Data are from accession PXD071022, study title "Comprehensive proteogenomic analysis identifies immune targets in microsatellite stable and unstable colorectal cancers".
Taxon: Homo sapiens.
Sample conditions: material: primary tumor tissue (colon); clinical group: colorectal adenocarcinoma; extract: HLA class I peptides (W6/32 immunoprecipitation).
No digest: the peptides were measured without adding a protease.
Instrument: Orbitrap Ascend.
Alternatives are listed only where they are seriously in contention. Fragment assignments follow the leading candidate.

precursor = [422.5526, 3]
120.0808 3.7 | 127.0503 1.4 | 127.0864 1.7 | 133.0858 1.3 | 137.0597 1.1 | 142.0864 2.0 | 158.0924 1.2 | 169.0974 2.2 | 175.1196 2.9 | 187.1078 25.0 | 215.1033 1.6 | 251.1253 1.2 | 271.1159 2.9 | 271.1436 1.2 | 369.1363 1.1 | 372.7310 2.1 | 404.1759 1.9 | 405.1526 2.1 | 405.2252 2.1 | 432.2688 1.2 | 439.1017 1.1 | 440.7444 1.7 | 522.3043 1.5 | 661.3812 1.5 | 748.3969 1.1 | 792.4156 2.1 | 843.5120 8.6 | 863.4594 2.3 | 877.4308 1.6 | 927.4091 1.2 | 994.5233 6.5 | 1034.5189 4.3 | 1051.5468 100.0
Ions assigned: {"y1 +R": 175.1196, "y4 +FVT": 522.3043, "y6^2 +MR": 405.2252, "y7^2 +A": 440.7444, "y8 +N": 994.5233, "y9 +G": 1051.5468, "b2 +DV": 215.1033, "y1-NH3": 158.0924, "y5-NH3": 661.3812, "y6-NH3": 792.4156, "y7-NH3": 863.4594, "y9-NH3": 1034.5189, "b4-NH3": 369.1363, "a2": 187.1078, "imm(F)": 120.0808}
Rank 1: DVGNAMRFVTR, high
Modifications: none | Calculated mass: 1264.6346 Da | Precursor error: +1.0 ppm | From protein: Collagen alpha-5(VI) chain (COL6A5, A8TX70) | Order not fixed by the main ion series: D1-V2, M6-R7, F8-T10